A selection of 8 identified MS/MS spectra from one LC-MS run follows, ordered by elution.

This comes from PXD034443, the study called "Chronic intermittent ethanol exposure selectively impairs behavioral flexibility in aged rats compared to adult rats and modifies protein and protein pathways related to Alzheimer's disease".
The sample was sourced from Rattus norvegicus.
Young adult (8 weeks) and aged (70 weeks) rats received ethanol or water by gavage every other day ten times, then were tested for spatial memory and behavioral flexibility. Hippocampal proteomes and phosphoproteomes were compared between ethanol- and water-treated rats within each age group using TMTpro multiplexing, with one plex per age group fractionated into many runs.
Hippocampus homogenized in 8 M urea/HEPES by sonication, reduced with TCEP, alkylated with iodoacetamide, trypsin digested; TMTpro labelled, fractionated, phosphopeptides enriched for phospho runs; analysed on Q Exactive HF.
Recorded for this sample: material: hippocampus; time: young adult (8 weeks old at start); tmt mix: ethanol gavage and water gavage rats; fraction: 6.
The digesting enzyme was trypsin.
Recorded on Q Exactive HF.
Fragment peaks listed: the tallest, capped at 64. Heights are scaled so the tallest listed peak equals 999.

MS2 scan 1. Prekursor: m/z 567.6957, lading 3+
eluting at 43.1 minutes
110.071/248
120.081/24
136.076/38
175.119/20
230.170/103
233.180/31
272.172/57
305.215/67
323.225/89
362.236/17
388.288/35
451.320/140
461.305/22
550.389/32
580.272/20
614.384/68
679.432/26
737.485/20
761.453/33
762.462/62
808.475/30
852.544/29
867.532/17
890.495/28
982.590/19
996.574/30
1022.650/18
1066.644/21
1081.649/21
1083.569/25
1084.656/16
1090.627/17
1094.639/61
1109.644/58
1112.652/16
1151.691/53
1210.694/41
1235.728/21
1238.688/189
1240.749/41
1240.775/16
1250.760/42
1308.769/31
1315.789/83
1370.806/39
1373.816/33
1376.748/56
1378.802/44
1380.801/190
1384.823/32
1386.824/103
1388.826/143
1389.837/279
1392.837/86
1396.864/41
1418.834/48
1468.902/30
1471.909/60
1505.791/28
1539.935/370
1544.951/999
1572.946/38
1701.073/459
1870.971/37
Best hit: (tmtpro)-GVK(tmtpro)EEVK(tmtpro)
Est. probability: 90%
Other candidates: -
Observed mass: 1700.065 Da
Peak annotations:
- cleaved tag, 305.215
- b_1, 362.236
- y_1, 451.320
- b_2, 461.305
- y_2, 550.389
- y_3, 679.432
- y_4, 808.475
- b_4, 1022.650
- b_5, 1151.691
- y_5, 1240.775
- b_6, 1250.760
- precursor, 1701.073

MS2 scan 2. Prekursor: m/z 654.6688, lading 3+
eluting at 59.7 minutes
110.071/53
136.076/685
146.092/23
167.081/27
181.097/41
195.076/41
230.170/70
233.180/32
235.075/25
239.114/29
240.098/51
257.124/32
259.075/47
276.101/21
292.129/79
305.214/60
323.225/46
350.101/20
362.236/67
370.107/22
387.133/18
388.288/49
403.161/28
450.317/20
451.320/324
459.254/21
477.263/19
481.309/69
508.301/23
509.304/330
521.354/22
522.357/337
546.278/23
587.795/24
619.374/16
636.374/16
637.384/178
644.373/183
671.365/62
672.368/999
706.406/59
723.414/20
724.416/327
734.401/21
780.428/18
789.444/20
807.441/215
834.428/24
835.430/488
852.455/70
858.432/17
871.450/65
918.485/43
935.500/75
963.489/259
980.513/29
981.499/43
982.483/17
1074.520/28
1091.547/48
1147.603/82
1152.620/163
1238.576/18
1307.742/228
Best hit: (tmtpro)-GFYYQQM(ox)SDAK(tmtpro)
Est. probability: 99%
Other candidates: -
Observed mass: 1960.985 Da
Peak annotations:
- imm Y, 136.076
- int. M(ox)S, 235.075
- int. QQ, 257.124
- int. QM(ox), 276.101
- int. YQ, 292.129
- cleaved tag, 305.214
- int. M(ox)SD, 350.101
- b_1, 362.236
- y_1, 451.320
- a_2, 481.309
- b_2, 509.304
- y_2, 522.357
- y_3-18, 619.374
- y_3, 637.384
- a_3, 644.373
- b_3, 672.368
- y_4-18, 706.406
- y_4, 724.416
- a_4, 807.441
- b_4, 835.430
- y_5, 871.450
- a_5, 935.500
- b_5, 963.489
- y_6-18, 981.499
- y_6-17, 982.483
- b_6-17, 1074.520
- b_6, 1091.547
- b_7, 1238.576

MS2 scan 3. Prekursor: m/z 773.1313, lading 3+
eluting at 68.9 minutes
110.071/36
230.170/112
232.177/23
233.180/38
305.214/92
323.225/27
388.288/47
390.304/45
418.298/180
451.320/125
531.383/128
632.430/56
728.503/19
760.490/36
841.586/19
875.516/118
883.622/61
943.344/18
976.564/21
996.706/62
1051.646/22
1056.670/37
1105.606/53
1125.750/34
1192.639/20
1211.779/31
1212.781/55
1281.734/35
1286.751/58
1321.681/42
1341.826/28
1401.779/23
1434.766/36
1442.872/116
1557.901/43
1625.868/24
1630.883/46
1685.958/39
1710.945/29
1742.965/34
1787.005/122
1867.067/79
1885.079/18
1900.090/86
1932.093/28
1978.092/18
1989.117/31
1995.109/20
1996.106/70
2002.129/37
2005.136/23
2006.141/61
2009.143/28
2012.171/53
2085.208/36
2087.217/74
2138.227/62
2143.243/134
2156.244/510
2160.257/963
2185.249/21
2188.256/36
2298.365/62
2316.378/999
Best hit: (tmtpro)-LITQDTESELK(tmtpro)K(tmtpro)
Est. probability: 99%
Other candidates: -
Observed mass: 2316.372 Da
Peak annotations:
- cleaved tag, 305.214
- a_1, 390.304
- b_1, 418.298
- y_1, 451.320
- b_2, 531.383
- b_3, 632.430
- b_4, 760.490
- b_5, 875.516
- y_2, 883.622
- b_6, 976.564
- y_3, 996.706
- b_7, 1105.606
- y_4, 1125.750
- b_8, 1192.639
- y_5, 1212.781
- b_9, 1321.681
- y_6, 1341.826
- b_10, 1434.766
- y_7, 1442.872
- y_8, 1557.901
- y_9, 1685.958
- y_10, 1787.005
- b_11, 1867.067
- y_11, 1900.090

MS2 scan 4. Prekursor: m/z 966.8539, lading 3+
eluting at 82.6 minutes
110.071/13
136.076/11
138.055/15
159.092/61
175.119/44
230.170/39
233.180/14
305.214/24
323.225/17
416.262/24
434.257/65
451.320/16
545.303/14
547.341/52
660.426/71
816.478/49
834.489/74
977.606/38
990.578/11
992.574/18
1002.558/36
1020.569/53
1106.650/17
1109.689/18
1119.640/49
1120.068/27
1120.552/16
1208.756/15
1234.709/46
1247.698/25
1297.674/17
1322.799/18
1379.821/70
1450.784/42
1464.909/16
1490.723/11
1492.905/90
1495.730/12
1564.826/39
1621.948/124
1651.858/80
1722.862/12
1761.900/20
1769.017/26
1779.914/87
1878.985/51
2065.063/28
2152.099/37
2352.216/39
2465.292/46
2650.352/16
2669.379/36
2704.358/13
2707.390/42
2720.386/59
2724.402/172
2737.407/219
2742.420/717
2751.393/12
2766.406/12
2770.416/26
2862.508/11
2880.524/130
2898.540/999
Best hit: (tmtpro)-ELLSSWVQSNSEQEK(tmtpro)EQLR
Est. probability: 99%
Other candidates: -
Observed mass: 2897.540 Da
Peak annotations:
- imm W, 159.092
- y_1, 175.119
- cleaved tag, 305.214
- y_3, 416.262
- b_1, 434.257
- y_4, 545.303
- b_2, 547.341
- b_3, 660.426
- b_5-18, 816.478
- b_5, 834.489
- y_5, 977.606
- a_6, 992.574
- b_6-18, 1002.558
- b_6, 1020.569
- y_6, 1106.650
- b_7, 1119.640
- y_16^2, 1120.068
- y_7, 1234.709
- b_8, 1247.698
- b_17-17^2, 1297.674
- y_9, 1450.784
- y_10, 1564.826
- y_11, 1651.858
- y_12-18, 1761.900
- y_12, 1779.914
- y_13, 1878.985
- y_14, 2065.063
- y_15, 2152.099
- y_17, 2352.216
- y_18, 2465.292
- b_18-17, 2707.390
- precursor, 2898.540

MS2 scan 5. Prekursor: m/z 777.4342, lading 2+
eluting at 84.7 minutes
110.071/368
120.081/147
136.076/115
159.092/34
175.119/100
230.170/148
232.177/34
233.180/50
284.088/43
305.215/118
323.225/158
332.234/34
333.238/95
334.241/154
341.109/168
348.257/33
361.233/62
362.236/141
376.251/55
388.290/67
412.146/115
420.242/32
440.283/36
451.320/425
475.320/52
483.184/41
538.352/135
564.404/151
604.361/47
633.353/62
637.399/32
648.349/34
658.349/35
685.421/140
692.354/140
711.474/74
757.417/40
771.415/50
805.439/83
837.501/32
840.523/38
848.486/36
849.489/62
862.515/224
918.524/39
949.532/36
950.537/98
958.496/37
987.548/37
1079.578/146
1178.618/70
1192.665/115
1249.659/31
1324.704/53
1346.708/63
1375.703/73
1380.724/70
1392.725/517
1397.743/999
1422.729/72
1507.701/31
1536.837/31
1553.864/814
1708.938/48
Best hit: (tmtpro)-ANSDIISLNFR
Est. probability: 90%
Other candidates: -
Observed mass: 1552.854 Da
Peak annotations:
- imm F, 120.081
- y_1, 175.119
- cleaved tag, 305.215
- a_1, 348.257
- b_1, 376.251
- b_4, 692.354
- b_5, 805.439
- y_7, 862.515
- b_6, 918.524
- b_7-18, 987.548
- y_10, 1178.618
- precursor, 1553.864

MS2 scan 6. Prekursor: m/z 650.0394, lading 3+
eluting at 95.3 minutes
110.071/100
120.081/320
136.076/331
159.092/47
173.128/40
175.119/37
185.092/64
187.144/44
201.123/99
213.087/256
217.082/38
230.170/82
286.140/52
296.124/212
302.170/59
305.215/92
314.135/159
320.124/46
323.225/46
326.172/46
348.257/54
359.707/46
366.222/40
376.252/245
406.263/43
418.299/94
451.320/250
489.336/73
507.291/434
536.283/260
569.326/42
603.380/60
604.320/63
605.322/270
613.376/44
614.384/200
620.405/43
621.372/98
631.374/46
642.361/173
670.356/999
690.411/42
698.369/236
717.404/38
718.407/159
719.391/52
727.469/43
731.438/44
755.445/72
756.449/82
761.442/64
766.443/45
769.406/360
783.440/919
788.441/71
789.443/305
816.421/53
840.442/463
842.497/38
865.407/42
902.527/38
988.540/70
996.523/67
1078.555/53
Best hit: (tmtpro)-GENLAIGFDIYK(tmtpro)
Est. probability: 99%
Other candidates: -
Observed mass: 1947.096 Da
Peak annotations:
- imm F, 120.081
- imm Y, 136.076
- cleaved tag, 305.215
- int. GFD, 320.124
- y_1, 451.320
- b_3, 605.322
- y_2, 614.384
- a_4, 690.411
- b_4, 718.407
- y_3, 727.469
- b_5, 789.443
- y_4, 842.497
- b_6, 902.527

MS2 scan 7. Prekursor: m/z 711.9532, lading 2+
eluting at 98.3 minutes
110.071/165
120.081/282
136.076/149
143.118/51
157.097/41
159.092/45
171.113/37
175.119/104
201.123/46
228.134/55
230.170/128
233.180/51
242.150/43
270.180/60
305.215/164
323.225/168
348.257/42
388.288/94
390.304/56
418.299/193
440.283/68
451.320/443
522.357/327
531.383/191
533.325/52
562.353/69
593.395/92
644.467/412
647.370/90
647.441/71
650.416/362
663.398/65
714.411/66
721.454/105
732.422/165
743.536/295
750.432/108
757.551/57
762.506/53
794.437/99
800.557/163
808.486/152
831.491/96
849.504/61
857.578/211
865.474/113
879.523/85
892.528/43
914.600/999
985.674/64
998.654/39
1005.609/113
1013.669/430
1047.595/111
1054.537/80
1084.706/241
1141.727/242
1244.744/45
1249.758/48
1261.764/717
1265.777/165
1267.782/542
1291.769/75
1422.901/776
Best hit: (tmtpro)-IILLQSIYR
Est. probability: 90%
Other candidates: -
Observed mass: 1421.892 Da
Peak annotations:
- imm Y, 136.076
- y_1, 175.119
- cleaved tag, 305.215
- a_1, 390.304
- b_1, 418.299
- b_2, 531.383
- b_3, 644.467
- b_4, 757.551
- y_7, 892.528
- y_8, 1005.609
- precursor, 1422.901

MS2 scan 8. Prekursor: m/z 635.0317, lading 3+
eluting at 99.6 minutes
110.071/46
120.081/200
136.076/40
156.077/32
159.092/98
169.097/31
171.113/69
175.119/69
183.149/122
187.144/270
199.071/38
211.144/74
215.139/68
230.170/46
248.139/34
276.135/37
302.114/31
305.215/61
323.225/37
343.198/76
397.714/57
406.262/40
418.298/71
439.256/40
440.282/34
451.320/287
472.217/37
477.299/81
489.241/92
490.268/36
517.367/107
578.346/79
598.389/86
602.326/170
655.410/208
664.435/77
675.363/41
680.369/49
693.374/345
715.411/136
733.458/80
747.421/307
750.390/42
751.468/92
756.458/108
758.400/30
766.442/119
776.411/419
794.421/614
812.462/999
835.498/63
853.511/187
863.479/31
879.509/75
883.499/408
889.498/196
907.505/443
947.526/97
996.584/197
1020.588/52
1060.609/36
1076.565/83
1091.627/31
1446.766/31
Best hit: (tmtpro)-TATDTLIAPLLDAGAR
Est. probability: 99%
Other candidates: -
Observed mass: 1902.073 Da
Peak annotations:
- int. AP, 169.097
- y_1, 175.119
- int. PL-28, 183.149
- int. TL-28, 187.144
- int. PL, 211.144
- int. TL, 215.139
- cleaved tag, 305.215
- b_1, 406.262
- int. PLLD, 439.256
- y_5-17, 472.217
- b_2, 477.299
- y_5, 489.241
- b_3, 578.346
- y_6, 602.326
- b_4-18, 675.363
- b_4, 693.374
- y_7, 715.411
- b_5-18, 776.411
- b_5, 794.421
- y_8, 812.462
- a_6, 879.509
- y_9, 883.499
- b_6-18, 889.498
- b_6, 907.505
- y_10, 996.584
- b_7, 1020.588
- b_8, 1091.627